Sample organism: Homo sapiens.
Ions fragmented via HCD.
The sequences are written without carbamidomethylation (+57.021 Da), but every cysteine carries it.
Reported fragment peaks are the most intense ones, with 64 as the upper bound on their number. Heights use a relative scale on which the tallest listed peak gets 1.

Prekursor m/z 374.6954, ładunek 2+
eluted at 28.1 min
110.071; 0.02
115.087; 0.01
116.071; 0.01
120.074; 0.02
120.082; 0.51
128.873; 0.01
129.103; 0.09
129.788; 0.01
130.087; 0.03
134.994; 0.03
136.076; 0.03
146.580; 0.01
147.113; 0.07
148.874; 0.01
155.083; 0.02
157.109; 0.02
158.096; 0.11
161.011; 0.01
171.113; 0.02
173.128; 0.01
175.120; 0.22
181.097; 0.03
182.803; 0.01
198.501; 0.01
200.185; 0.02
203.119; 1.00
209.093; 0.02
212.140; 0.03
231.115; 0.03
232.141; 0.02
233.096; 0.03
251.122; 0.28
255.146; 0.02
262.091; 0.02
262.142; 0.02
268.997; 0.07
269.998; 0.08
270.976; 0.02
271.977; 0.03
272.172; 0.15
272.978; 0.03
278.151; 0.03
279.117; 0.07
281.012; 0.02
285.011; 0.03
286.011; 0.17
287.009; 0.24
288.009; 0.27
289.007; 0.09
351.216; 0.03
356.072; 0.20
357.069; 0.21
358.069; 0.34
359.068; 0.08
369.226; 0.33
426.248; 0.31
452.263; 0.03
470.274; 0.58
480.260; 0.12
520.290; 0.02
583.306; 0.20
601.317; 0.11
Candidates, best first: {"FMTPPR": 0.98}
Mods: none
Chemical formula: C34H53N9O8S
Error: +3.3 ppm
From protein: Protein lin-9 homolog (LIN9, Q5TKA1)
Protein positions: 295-300
Neutral mass: 747.376 Da
Labelled peaks: 175.12 [y1]; 272.17 [y2]; 369.23 [y3]; 470.27 [y4]; 601.32 [y5]; 279.12 [b2]; 157.11 [y1-H2O]; 255.15 [y2-NH3]; 351.22 [y3-H2O]; 452.26 [y4-H2O]; 583.31 [y5-H2O]; 251.12 [a2]; 120.08 [imm F]